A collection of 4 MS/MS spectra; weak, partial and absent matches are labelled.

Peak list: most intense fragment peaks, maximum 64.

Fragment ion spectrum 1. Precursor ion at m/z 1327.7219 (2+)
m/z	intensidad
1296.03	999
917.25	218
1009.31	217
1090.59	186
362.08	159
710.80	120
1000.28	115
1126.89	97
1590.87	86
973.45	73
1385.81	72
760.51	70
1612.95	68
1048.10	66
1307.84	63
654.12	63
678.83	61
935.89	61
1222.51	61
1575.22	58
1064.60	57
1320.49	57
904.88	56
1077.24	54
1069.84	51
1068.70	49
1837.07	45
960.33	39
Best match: none found

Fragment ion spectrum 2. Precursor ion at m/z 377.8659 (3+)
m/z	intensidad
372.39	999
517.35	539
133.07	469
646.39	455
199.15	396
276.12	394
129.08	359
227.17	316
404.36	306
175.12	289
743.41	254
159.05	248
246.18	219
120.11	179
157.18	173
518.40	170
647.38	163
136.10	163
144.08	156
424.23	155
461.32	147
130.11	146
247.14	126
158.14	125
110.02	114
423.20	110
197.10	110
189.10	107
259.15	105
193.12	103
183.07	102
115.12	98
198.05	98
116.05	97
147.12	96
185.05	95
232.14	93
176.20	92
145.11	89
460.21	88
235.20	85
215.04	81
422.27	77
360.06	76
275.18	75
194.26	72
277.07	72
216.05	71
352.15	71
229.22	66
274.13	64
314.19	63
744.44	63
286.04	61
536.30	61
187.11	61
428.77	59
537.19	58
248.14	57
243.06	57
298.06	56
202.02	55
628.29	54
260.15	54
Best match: DC(cam)LPELKTR, 0.99
Protein match: Dynamin-1-like protein (DNM1L, O00429)
Fragment matches:
mz,ion
175.12,y(1)
259.15,y(4)++ or y(2)-NH3
276.12,y(2) or b(2)
372.39,y(6)++
404.36,y(3)
517.35,y(4)
518.40,y(4) M+1
646.39,y(5)
647.38,y(5) M+1
743.41,y(6)
744.44,y(6) M+1

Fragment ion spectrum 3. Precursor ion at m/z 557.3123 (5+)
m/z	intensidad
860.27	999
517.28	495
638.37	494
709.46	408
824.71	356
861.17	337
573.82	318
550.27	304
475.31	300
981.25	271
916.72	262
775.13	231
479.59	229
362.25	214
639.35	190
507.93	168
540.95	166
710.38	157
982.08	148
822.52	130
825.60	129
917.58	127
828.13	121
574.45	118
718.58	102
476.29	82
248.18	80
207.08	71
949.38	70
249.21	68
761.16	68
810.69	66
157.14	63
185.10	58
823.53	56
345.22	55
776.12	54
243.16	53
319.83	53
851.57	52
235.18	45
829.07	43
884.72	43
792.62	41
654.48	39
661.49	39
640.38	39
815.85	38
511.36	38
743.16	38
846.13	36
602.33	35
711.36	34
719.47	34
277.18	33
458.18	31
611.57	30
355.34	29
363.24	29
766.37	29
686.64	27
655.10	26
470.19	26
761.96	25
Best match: KRLPVTNEM(ox)VHNLVAIELAYINTK, 0.98
Protein match: Dynamin-1-like protein (DNM1L, O00429)
Fragment matches:
mz,ion
248.18,y(2)
345.22,y(3)-NH3
362.25,y(3)
363.24,y(3) M+1
475.31,y(4)
476.29,y(4) M+1
479.59,b(12)+++
517.28,b(13)+++
550.27,b(14)+++
573.82,b(15)+++
638.37,y(5)
639.35,y(5) M+1
661.49,b(11)++
709.46,y(6)
710.38,y(6) M+1
718.58,b(12)++
775.13,b(13)++
822.52,y(7)
823.53,y(7) M+1
824.71,b(14)++
860.27,b(15)++
916.72,b(16)++
981.25,b(17)++

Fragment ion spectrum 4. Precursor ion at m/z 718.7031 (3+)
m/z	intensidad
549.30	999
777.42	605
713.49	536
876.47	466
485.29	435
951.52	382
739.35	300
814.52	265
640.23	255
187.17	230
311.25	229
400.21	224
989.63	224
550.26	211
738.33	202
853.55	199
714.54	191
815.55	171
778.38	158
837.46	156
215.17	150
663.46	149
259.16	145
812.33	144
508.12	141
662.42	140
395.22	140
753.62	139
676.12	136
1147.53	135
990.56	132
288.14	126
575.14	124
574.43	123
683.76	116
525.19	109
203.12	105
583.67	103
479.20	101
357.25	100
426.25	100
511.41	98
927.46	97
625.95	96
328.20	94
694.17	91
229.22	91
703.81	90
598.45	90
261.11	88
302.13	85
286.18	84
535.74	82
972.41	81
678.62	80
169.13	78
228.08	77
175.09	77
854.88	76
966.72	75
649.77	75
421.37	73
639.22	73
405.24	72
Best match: IFS(ph)PNVVNLTLVDLPGM(ox)TK, 0.99
Protein match: Dynamin-1-like protein (DNM1L, O00429)
Fragment matches:
mz,ion
261.11,b(2)
395.22,y(3)
400.21,a(3)
525.19,b(4)
549.30,y(5)
550.26,y(5) M+1
574.43,b(10)-H2O++
639.22,b(5)
662.42,y(6)
738.33,b(6)
739.35,b(7)-H3PO4
777.42,y(7)
778.38,y(7) M+1
837.46,b(7)
853.55,b(8)-H3PO4
854.88,y(16)-H2O++
876.47,y(8)
951.52,b(8)
966.72,b(9)-H3PO4
989.63,y(9)
990.56,y(9) M+1

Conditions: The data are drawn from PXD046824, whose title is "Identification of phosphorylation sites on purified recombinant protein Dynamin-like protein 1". The sample material stems from Homo sapiens. Instrument: Orbitrap Fusion. Fragments were measured at unit resolution, so match them within 0.5 m/z.